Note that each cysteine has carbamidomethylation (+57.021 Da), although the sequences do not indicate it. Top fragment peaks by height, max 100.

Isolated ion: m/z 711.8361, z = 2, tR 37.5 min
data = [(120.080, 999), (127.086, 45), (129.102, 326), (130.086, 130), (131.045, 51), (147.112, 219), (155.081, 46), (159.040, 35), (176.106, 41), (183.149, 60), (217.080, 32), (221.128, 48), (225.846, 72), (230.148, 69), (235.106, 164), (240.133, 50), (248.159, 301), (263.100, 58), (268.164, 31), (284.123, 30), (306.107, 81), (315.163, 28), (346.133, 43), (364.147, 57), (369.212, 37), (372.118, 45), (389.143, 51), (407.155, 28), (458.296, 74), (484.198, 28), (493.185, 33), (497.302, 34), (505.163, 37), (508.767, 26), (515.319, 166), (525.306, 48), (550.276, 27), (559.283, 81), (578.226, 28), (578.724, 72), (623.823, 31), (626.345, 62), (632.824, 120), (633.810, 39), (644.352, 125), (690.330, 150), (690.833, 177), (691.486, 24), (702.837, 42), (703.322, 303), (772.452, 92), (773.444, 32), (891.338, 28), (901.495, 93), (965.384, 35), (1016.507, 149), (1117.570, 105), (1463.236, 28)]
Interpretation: [Carbamyl]-DFTDEKEGPITK, probability 90%
Elemental formula: C61H95N15O24
Precursor error: -6.9 ppm
Explained intensity: 74%
Bond coverage: 10 of 11
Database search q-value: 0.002
Residues whose order the peaks leave open: P9-I10
Labelled peaks: 147.11 (y1), 248.16 (y2), 458.30 (y4), 515.32 (y5), 644.35 (y6), 772.45 (y7), 901.50 (y8), 508.77 (y9 2+), 1117.57 (y10), 559.28 (y10 2+), 632.82 (y11 2+), 159.04 (b1), 306.11 (b2), 407.16 (b3), 965.38 (b8), 129.10 (y1-H2O), 130.09 (y1-NH3), 230.15 (y2-H2O), 497.30 (y5-H2O), 626.35 (y6-H2O), 550.28 (y10-H2O 2+), 623.82 (y11-H2O 2+), 389.14 (b3-H2O), 891.34 (b7-NH3), 131.05 (a1), 702.84 (precursor-H2O 2+), 703.32 (precursor-NH3 2+), 127.09 (internal GP-CO), 155.08 (internal GP), 217.08 (internal TD), 268.16 (internal GPI), 284.12 (internal EGP), 315.16 (internal KEG), 364.15 (internal FTD), 369.21 (internal GPIT), 120.08 (immonium F)

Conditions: The analysed material came from Homo sapiens. Sample details: strain: Expi293F; material: purified recombinant PBAF complex bound to acetylated nucleosome; treatment: DSS cross-linking with ADP-BeF3. Proteolysis was carried out with trypsin. Precursors were fragmented using HCD; instrument: Q Exactive.